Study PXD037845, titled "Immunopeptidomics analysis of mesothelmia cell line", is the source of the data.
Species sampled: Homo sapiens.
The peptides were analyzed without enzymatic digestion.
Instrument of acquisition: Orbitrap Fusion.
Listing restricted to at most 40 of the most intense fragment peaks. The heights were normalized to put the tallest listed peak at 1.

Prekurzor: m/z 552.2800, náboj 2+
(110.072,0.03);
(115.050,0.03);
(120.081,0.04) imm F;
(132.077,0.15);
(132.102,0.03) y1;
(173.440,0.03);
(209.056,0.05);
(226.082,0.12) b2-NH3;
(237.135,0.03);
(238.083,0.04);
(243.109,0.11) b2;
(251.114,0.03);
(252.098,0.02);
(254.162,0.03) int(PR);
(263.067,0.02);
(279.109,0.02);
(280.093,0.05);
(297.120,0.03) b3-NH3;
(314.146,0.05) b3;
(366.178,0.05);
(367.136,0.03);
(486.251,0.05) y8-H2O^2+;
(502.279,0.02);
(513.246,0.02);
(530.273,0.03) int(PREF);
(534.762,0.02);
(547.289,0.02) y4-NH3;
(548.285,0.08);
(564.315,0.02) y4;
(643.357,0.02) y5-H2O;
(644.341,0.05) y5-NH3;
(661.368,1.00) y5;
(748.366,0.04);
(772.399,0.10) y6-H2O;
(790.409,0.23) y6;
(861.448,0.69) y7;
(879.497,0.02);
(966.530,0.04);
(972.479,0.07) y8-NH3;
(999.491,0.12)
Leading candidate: NQAEPREFL (high)
Mods: none
Chemical formula: C48H74N14O16
Share of listed intensity explained: 74%
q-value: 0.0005
Residues the ladder does not order: N1-Q2, R6-F8